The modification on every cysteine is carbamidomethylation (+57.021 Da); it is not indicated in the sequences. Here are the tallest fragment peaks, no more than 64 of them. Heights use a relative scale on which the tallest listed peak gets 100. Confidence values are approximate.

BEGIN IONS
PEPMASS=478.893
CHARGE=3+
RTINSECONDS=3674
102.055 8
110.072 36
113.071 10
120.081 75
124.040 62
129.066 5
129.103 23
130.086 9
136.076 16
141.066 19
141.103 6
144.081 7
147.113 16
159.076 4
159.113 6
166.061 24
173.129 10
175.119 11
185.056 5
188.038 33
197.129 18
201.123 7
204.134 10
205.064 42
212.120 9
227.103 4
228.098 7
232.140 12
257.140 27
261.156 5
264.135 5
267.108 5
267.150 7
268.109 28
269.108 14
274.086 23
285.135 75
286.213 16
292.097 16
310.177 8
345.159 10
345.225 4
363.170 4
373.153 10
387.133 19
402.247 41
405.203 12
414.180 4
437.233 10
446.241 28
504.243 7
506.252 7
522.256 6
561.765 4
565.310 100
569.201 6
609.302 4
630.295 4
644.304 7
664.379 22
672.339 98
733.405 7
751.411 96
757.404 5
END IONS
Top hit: FFEHEQLNENK (75%); else other (25%)
Identified fragments: 102.055 [imm. E] | 110.072 [imm. H] | 120.081 [imm. F] | 129.103 [y1-H2O] | 130.086 [y1-NH3] | 147.113 [y1] | 261.156 [y2] | 267.150 [a2] | 504.243 [y4] | 506.252 [y8^2] | 561.765 [y9-H2O^2] | 644.304 [y10^2]

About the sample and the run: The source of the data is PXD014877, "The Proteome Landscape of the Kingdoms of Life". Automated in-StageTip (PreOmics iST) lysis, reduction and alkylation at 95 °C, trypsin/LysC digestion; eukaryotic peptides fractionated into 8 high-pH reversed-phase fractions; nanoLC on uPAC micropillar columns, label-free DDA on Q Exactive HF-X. Sample conditions: organism: Gallus gallus; fraction: high-pH fraction 7. The sample was digested using trypsin. Precursor fragmentation: HCD.